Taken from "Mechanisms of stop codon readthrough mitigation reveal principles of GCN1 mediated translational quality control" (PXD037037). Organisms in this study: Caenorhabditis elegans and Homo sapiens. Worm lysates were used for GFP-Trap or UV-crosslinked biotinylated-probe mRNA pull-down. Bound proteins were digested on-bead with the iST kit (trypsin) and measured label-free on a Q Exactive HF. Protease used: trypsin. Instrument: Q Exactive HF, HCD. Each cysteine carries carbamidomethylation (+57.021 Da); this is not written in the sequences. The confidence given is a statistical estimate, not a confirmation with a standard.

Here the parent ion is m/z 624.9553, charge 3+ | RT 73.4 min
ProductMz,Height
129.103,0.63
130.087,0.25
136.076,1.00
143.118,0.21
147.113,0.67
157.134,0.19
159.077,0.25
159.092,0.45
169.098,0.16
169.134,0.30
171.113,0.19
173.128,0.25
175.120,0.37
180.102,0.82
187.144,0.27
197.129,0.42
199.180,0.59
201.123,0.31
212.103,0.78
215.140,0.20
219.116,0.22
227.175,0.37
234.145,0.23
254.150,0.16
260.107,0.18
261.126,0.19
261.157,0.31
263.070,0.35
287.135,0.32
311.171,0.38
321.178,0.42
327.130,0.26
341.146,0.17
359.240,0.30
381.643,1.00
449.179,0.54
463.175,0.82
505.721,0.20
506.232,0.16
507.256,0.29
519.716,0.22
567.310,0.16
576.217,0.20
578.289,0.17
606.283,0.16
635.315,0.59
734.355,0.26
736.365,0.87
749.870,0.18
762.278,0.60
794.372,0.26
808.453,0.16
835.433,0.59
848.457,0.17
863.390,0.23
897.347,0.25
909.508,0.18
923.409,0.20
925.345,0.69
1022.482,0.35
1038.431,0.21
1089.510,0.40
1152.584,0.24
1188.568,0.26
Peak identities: 129.103 y1-H2O+; 130.087 y1-NH3+; 136.076 imm Y; 147.113 y1+; 159.077 int TG; 159.092 imm W; 173.128 int VT-CO; 201.123 int VT; 234.145 y2+; 321.178 y3+; 381.643 b7++; 463.175 b8++; 507.256 y4+; 519.716 b9++; 576.217 b5+; 578.289 y5+; 635.315 y6+; 736.365 y7+; 762.278 b7+; 835.433 y8+; 897.347 a8+; 925.345 b8+; 1038.431 b9+
Match: GDHEHADYIVTGAWSSK (prob. 99%)
Formula: C82H117N23O28
Explained intensity: 48%
Bond coverage: 11 of 16
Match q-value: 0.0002
Organism: Caenorhabditis elegans
Precursor neutral mass: 1871.844 Da
Stretches of unproven order: G1-H5, A6-D7